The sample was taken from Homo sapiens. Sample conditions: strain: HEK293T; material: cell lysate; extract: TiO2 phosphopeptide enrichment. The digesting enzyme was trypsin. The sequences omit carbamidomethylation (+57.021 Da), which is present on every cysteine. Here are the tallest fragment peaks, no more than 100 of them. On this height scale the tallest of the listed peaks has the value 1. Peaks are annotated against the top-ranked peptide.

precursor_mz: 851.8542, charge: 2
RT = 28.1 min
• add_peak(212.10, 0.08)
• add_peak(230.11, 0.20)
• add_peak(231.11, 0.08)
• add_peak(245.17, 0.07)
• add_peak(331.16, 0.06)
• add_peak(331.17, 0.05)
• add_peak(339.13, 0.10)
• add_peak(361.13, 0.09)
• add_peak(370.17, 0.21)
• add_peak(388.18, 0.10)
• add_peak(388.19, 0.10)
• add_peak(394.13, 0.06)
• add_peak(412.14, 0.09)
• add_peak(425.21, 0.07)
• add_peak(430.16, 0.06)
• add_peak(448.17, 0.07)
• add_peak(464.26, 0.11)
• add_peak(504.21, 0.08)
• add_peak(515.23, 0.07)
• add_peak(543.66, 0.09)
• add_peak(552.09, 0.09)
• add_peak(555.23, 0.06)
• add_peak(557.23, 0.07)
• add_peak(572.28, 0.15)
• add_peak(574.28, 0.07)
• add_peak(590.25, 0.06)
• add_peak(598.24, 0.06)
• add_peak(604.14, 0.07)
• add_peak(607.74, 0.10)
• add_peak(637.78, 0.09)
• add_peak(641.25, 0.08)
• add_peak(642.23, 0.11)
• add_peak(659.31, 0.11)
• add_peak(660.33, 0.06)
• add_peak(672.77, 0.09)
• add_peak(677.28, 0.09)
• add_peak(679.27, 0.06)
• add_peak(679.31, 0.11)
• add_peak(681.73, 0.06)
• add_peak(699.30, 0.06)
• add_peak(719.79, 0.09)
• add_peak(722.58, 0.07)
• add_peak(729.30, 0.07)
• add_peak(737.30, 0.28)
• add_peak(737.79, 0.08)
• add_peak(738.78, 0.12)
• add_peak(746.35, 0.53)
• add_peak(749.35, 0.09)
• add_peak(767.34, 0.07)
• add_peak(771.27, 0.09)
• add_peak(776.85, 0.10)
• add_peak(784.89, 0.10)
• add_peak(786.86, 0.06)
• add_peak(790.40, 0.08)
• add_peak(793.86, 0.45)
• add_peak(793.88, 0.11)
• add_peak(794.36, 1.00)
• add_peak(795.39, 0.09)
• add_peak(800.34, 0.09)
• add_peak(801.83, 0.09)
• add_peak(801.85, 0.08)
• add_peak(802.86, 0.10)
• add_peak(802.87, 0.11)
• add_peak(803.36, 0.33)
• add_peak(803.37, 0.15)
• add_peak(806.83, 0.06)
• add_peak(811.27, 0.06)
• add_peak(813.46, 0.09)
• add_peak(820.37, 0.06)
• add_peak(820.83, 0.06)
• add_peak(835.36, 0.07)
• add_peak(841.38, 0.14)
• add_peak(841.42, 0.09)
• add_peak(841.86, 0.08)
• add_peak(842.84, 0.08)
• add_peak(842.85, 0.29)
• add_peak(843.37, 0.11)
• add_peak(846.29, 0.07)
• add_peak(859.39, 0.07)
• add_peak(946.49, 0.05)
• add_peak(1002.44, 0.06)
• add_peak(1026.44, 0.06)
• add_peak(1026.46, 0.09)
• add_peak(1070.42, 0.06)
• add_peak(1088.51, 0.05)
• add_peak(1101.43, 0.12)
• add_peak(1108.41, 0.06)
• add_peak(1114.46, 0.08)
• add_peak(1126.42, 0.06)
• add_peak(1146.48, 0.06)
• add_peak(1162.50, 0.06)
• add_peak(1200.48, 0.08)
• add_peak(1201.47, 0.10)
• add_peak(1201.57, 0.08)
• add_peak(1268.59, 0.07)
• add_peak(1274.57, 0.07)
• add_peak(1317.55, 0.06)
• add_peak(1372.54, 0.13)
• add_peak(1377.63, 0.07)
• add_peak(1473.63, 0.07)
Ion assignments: 425.21 -> y3 | 572.28 -> y4 | 659.31 -> y5 | 746.35 -> y6 | 1026.44 -> y8 | 557.23 -> y9^2 | 1200.48 -> y10 | 1372.54 -> y12 | 737.30 -> y13^2 | 230.11 -> b2 | 331.17 -> b3 | 388.18 -> b4 | 590.25 -> b6 | 677.28 -> b7 | 841.42 -> y7-H2O | 1274.57 -> y12-H3PO4 | 637.78 -> y12-H3PO4^2 | 212.10 -> b2-H2O | 370.17 -> b4-H2O | 859.39 -> b9-H3PO4 | 802.86 -> parent-H3PO4^2 | 842.85 -> parent-H2O^2 | 361.13 -> int. TGDS
Candidate peptides:
1) TQTGDSSS(ph)ISSFSYR [50%]
2) TQTGDSS(ph)SISSFSYR [35%]
3) TQTGDS(ph)SSISSFSYR [10%]
Protein match: GRIP1-associated protein 1 (GRIPAP1, Q4V328); Residues: 659-673; Measured neutral mass: 1701.694 Da